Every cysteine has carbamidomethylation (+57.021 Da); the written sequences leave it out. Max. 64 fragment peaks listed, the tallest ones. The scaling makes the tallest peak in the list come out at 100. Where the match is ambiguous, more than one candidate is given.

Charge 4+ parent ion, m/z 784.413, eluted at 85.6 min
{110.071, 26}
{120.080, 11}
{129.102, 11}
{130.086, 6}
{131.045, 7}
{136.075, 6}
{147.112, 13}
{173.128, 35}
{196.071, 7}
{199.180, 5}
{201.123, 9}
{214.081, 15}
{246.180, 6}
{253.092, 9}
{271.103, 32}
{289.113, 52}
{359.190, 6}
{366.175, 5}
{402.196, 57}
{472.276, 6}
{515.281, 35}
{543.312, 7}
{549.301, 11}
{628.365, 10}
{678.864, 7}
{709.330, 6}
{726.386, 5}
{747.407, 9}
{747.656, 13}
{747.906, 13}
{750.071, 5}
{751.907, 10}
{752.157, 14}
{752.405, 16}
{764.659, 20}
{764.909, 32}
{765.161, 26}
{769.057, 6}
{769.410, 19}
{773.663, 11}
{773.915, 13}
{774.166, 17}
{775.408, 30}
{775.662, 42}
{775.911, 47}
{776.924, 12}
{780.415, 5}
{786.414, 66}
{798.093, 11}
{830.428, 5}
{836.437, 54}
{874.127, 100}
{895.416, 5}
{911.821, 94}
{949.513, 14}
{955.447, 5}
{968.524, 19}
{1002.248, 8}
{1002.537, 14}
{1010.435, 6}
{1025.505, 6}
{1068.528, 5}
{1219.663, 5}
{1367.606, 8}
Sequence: (+43.01)-STGLILDSGATHTTAIPVHDGYVLQQGIVK
Match confidence: 90%
Modifications: carbamylation on the N-terminus
Elemental formula: C138H224N38O45
Share of listed intensity explained: 55%
Organism: Homo sapiens
Precursor neutral mass: 3133.623 Da
Assigned peaks:
mz,ion
147.112,y1 +K
246.180,y2 +V
1219.663,y11
678.864,y12^2+ +H
776.924,y14^2+ +PV
726.386,y20^3+
750.071,y21^3+ +A
798.093,y23^3+ +SG
836.437,y24^3+ +D
874.127,y25^3+ +L
911.821,y26^3+ +I
949.513,y27^3+ +L
968.524,y28^3+ +G
751.907,y29^4+ +T
131.045,b1 +(+43.01)-S
289.113,b3 +TG
402.196,b4 +L
515.281,b5 +I
628.365,b6 +L
830.428,b8 +DS
129.102,y1-18
130.086,y1-17
214.081,b2-18
271.103,b3-18
253.092,int HD
110.071,immonium H
136.075,immonium Y
752.157,y29^4+ M+1
752.405,y29^4+ M+2

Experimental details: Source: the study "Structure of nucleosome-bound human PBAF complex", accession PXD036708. The analysed material came from Homo sapiens. Experimental condition: strain: Expi293F; material: purified recombinant PBAF complex bound to acetylated nucleosome; treatment: DSS cross-linking with ADP-BeF3. The proteins had been digested by trypsin. Tandem mass spectra were obtained on Q Exactive by means of HCD fragmentation.